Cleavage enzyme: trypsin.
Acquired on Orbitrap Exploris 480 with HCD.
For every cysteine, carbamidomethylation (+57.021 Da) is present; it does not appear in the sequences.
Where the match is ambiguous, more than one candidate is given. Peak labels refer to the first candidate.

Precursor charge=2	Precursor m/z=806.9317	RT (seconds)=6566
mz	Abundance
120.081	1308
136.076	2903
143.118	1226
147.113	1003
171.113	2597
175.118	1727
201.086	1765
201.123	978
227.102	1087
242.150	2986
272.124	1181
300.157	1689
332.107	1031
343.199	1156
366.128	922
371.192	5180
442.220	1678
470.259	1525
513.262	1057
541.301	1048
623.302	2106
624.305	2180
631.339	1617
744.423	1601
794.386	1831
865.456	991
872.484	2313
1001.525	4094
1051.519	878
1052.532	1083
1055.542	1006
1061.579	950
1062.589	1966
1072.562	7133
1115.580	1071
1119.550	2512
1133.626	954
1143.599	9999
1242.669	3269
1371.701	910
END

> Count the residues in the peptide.
15 amino acid residues.

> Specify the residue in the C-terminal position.
Arginine, symbol R.

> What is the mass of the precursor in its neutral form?
1611.849 Da, found by subtracting 1.00728 from the m/z and multiplying the difference by 2.

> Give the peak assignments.
y1 +R 175.12 | y5 631.34 | y6 +I 744.42 | y7 +Q 872.48 | y8 +E 1001.53 | y9 +A 1072.56 | y10 +A 1143.60 | y11 +V 1242.67 | y12 +E 1371.70 | b2 +VA 171.11 | b3 +A 242.15 | b4 +E 371.19 | b5 +V 470.26 | b6 +A 541.30 | y9-NH3 1055.54 | a2 143.12 | a4 343.20 | internal-AE 201.09 | internal-AAE 272.12 | internal-AEV 300.16

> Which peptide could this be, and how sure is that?
VAAEVAAEQIEDLVR - 0.99